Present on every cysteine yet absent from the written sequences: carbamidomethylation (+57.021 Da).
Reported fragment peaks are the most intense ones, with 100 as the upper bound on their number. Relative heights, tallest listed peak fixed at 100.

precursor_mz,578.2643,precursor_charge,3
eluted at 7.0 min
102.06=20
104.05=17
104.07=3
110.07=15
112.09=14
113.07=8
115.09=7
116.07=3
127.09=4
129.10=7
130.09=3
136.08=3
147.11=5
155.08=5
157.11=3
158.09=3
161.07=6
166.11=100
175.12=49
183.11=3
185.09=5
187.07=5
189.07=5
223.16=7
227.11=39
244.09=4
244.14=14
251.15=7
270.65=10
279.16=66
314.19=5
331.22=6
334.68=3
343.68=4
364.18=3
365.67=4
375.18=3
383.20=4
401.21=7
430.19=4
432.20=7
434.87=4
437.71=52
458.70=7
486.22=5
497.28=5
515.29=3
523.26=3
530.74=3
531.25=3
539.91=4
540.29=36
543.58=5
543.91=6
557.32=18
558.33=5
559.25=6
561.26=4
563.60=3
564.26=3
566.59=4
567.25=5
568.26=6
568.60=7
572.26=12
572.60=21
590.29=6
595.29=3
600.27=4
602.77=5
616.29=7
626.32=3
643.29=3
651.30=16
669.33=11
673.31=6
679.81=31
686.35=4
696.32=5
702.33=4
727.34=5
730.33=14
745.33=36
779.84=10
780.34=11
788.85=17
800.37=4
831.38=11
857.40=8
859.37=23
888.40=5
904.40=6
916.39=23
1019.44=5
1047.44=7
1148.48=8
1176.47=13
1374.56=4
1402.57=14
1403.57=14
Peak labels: 175.12 (y1), 331.22 (y2), 166.11 (y2^2), 557.32 (y4), 279.16 (y4^2), 686.35 (y5), 343.68 (y5^2), 437.71 (y7^2), 530.74 (y9^2), 559.25 (y10^2), 602.77 (y11^2), 651.30 (y12^2), 679.81 (y13^2), 745.33 (y14^2), 244.14 (b2), 375.18 (b3), 432.20 (b4), 616.29 (b6), 673.31 (b7), 730.33 (b8), 365.67 (b8^2), 859.37 (b9), 430.19 (b9^2), 916.39 (b10), 458.70 (b10^2), 1047.44 (b11), 1176.47 (b12), 1402.57 (b14), 779.84 (b15^2), 157.11 (y1-H2O), 158.09 (y1-NH3), 314.19 (y2-NH3), 540.29 (y4-NH3), 270.65 (y4-NH3^2), 669.33 (y5-NH3), 334.68 (y5-H2O^2), 800.37 (y6-NH3), 857.40 (y7-NH3), 227.11 (b2-NH3), 702.33 (a8), 831.38 (a9), 888.40 (a10), 1019.44 (a11), 1148.48 (a12), 572.26 (precursor-H2O^3), 572.60 (precursor-NH3^3), 127.09 (internal GP-CO), 155.08 (internal GP), 161.07 (internal MG-CO), 185.09 (internal PS), 187.07 (internal GE), 189.07 (internal MG), 244.09 (internal GGE), 383.20 (internal PER), 102.06 (immonium E), 104.05 (immonium M), 112.09 (immonium R-NH3), 531.25 (y9^2 isotope), 780.34 (b15^2 isotope), 1403.57 (b14 isotope)
Candidate peptides:
1) SRMGPSGGEGMEPERR, probability 0.99
PTMs: none
Formula: C67H113N25O25S2
Calculated monoisotopic mass: 1731.7781 Da
Error: -4.0 ppm
Explained intensity: 80%
Cleavages seen: 13 of 15
Precursor neutral mass: 1731.771 Da
Order not shown by the fragments: S1-R2, P13-E14

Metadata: The biological material was derived from Homo sapiens. The sample: method: Q Exactive, LC-MS/MS. Digestion protease: trypsin. MS/MS fragmentation: HCD.